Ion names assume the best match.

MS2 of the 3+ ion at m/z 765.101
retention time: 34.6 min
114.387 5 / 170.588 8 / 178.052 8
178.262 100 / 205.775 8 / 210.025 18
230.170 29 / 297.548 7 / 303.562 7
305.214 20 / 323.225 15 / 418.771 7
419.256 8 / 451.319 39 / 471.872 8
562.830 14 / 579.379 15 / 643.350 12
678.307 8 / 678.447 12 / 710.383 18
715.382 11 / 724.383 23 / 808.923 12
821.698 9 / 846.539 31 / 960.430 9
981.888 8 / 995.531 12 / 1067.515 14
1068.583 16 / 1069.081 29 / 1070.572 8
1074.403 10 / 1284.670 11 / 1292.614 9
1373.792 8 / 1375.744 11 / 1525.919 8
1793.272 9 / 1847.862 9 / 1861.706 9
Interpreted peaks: y1 = 451.319, y2 = 579.379, y3 = 678.447, y5 = 846.539, b1 = 419.256, b5 2+ = 562.830, b6 = 1284.670, b7 2+ = 724.383, tag ion = 305.214
Best candidate: (tmtpro)-NSAK(tmtpro)DC(cam)YPAVQK(tmtpro)
Conf.: very strong, 99%
Formula: C82[13C]21H168N20[15N]6O29S; Monoisotopic mass: 2292.2718 Da; Matched intensity: 28%; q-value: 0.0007; Protein match: Importin subunit beta-1 (Kpnb1, P70168); Protein positions: 538-549; Precursor neutral mass: 2292.281 Da; Order not fixed by the main ion series: S2-D5, P8-A9

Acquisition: Species of origin: Mus musculus. Conditions of this sample: material: heart. Enzyme: trypsin. Mass spectrometer: Orbitrap Fusion Lumos. Fragmentation method: HCD.